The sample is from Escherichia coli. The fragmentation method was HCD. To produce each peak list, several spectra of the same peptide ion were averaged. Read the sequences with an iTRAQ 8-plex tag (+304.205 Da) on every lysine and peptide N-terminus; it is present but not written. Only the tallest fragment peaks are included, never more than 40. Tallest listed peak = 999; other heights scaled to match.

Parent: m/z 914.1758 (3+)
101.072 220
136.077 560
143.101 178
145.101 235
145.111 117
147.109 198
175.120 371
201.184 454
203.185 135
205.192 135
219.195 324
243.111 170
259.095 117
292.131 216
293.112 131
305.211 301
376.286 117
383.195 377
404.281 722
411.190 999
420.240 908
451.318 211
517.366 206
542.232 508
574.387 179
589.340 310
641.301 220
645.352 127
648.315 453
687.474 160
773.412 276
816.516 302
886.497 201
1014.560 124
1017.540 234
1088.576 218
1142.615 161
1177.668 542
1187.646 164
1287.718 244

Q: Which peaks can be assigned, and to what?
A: 175.120 is y1 | 648.315 is y5 | 1177.668 is y7 | 589.340 is y7²⁺ | 404.281 is b1 | 517.366 is b2 | 574.387 is b3 | 687.474 is b4 | 816.516 is b5 | 1287.718 is b10 | 376.286 is a1 | 136.077 is immonium Y | 305.211 is whole tag

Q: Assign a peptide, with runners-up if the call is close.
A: VLGLELGADDYLPKPFNDR
Estimated probability: 0.99

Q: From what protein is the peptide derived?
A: Transcriptional regulatory protein CpxR (cpxR, P0AE88), residues 87 to 105.

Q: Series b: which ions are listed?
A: b1, b2, b3, b4, b5 and b10.

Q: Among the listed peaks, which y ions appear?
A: y1, y5 and y7.

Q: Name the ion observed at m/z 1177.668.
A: The peak at m/z 1177.668 is assigned to y7, which represents the last 7 residues (PKPFNDR), charge 1+.